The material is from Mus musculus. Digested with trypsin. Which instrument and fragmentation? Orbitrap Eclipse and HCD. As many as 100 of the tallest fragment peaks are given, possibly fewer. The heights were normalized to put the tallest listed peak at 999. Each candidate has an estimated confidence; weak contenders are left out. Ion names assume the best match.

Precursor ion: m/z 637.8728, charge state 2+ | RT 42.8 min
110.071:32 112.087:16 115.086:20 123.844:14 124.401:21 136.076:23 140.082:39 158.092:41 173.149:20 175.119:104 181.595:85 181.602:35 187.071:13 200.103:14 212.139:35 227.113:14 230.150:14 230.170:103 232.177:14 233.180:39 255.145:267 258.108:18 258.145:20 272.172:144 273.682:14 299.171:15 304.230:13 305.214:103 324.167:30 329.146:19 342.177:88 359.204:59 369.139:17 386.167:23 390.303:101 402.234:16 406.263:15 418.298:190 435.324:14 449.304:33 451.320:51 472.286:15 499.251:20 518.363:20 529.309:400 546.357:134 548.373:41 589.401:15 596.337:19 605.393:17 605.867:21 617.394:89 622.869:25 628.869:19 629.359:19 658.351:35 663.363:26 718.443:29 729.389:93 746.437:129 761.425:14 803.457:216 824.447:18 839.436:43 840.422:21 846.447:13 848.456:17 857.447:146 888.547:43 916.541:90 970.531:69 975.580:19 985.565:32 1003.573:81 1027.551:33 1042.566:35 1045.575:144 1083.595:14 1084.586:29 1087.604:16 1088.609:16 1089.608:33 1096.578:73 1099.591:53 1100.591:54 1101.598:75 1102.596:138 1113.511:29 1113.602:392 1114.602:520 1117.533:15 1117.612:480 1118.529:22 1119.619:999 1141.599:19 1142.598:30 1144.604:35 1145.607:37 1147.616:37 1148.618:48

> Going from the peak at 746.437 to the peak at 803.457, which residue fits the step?
Observed difference: 57.020. Matching residue: glycine (G). Residue mass: 57.021.

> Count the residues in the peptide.
9 residues.

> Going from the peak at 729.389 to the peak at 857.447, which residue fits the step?
gap=128.058; residue=glutamine (Q); residue mass=128.059

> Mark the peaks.
* 175.119 = y1 +R
* 272.172 = y2 +P
* 359.204 = y3 +S
* 472.286 = y4 +L
* 529.309 = y5 +G
* 658.351 = y6 +E
* 729.389 = y7 +A
* 857.447 = y8 +Q
* 418.298 = b1 +(tmtpro)-L
* 546.357 = b2 +Q
* 617.394 = b3 +A
* 746.437 = b4 +E
* 803.457 = b5 +G
* 916.541 = b6 +L
* 1003.573 = b7 +S
* 158.092 = y1-NH3
* 255.145 = y2-NH3
* 342.177 = y3-NH3
* 839.436 = y8-H2O
* 840.422 = y8-NH3
* 985.565 = b7-H2O
* 1083.595 = b8-NH3
* 390.303 = a1
* 518.363 = a2
* 589.401 = a3
* 718.443 = a4
* 888.547 = a6
* 975.580 = a7
* 628.869 = prec-H2O 2+
* 629.359 = prec-NH3 2+
* 258.108 = int AEG
* 258.145 = int GLS
* 329.146 = int QAE
* 386.167 = int QAEG
* 112.087 = Imm-R-NH3
* 305.214 = tag ion

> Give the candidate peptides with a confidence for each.
(tmtpro)-LQAEGLSPR
Confidence: confident
Could also be: -

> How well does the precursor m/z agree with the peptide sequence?
Theoretical m/z 637.8730; mass error -0.3 ppm.

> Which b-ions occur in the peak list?
b1, b2, b3, b4, b5, b6 and b7.